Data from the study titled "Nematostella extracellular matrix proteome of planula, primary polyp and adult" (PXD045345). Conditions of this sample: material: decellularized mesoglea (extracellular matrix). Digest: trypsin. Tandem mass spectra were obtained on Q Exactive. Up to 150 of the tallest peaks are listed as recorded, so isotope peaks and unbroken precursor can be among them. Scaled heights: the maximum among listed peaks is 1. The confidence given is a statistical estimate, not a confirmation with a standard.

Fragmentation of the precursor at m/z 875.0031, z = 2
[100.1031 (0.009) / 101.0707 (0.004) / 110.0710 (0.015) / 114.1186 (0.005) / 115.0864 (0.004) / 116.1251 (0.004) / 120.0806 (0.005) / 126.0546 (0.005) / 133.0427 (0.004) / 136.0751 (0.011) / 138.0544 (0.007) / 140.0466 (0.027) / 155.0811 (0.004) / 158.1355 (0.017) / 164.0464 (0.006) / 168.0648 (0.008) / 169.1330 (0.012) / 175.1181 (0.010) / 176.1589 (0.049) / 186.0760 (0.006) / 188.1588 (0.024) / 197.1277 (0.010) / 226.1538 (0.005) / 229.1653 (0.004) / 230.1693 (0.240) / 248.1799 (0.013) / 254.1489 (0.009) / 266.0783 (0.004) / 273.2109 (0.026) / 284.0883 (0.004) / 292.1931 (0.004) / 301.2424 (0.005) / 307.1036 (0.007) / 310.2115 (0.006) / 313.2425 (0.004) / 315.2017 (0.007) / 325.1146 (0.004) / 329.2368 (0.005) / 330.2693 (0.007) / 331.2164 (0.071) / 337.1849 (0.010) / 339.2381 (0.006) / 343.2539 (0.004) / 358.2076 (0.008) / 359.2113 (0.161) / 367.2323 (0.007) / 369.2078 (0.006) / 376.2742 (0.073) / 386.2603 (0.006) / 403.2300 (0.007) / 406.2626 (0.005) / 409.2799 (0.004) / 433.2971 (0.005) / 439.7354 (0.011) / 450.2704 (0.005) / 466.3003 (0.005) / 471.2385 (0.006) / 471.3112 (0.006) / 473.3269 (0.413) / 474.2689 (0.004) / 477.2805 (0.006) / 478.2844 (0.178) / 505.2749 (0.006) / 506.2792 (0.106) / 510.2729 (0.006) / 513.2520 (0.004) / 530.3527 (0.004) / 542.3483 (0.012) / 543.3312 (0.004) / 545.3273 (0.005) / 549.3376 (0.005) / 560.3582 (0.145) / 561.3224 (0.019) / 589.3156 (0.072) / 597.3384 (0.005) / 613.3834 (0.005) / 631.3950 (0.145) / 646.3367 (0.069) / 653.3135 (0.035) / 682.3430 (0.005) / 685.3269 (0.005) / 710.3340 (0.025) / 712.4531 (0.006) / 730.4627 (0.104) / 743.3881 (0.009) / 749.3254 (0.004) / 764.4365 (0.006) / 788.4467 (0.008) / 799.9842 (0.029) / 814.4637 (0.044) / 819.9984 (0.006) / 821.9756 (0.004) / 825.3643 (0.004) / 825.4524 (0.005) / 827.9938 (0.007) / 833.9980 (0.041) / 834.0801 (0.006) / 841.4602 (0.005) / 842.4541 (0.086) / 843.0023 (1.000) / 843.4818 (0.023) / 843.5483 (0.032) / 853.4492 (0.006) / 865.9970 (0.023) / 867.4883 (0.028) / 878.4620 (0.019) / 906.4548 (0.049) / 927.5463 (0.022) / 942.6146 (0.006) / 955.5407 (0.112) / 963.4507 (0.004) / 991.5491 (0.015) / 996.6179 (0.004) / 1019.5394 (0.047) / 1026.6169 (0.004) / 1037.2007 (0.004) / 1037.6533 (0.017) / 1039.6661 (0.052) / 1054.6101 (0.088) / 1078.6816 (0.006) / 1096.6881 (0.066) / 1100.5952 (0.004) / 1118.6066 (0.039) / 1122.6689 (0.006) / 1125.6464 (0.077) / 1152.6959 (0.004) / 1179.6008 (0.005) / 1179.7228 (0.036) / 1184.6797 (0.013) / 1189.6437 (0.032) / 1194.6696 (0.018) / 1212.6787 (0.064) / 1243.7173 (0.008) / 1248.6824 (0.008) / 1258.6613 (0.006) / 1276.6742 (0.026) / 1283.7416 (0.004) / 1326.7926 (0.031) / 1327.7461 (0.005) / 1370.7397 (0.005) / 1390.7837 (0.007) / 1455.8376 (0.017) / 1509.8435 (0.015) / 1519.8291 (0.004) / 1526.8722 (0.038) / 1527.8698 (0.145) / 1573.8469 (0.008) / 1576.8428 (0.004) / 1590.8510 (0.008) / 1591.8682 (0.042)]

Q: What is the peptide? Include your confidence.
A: (+229.16)-EFM(+15.99)GPVIVASPK(+229.16) (near certain)

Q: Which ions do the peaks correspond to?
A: {"376.2742": "y1", "473.3269": "y2", "560.3582": "y3", "631.3950": "y4", "730.4627": "y5", "843.5483": "y6", "942.6146": "y7", "1039.6661": "y8", "1096.6881": "y9", "1243.7173": "y10", "1390.7837": "y11", "359.2113": "b1", "506.2792": "b2", "653.3135": "b3", "710.3340": "b4", "906.4548": "b6", "1019.5394": "b7", "1118.6066": "b8", "1189.6437": "b9", "1276.6742": "b10", "542.3483": "y3-H2O", "543.3312": "y3-NH3", "613.3834": "y4-H2O", "712.4531": "y5-H2O", "1078.6816": "y9-H2O", "1179.7228": "y10-CH4SO", "1326.7926": "y11-CH4SO", "589.3156": "b3-CH4SO", "646.3367": "b4-CH4SO", "743.3881": "b5-CH4SO", "842.4541": "b6-CH4SO", "955.5407": "b7-CH4SO", "1054.6101": "b8-CH4SO", "1100.5952": "b8-H2O", "1125.6464": "b9-CH4SO", "1212.6787": "b10-CH4SO", "1258.6613": "b10-H2O", "331.2164": "a1", "478.2844": "a2", "682.3430": "a4", "878.4620": "a6", "991.5491": "a7", "1248.6824": "a10", "843.0023": "precursor-CH4SO^2", "865.9970": "precursor-H2O^2", "155.0811": "internal-GP", "169.1330": "internal-PV-CO", "197.1277": "internal-PV", "254.1489": "internal-GPV", "310.2115": "internal-PVI", "367.2323": "internal-GPVI", "409.2799": "internal-PVIV", "120.0806": "Imm-F", "230.1693": "whole tag"}

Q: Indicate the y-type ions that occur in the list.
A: y1, y2, y3, y4, y5, y6, y7, y8, y9, y10 and y11.

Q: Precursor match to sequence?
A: By calculation the m/z is 875.0047, which means an error of -1.8 ppm.

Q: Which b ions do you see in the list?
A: b1, b2, b3, b4, b6, b7, b8, b9 and b10.

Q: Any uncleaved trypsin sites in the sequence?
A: No missed sites.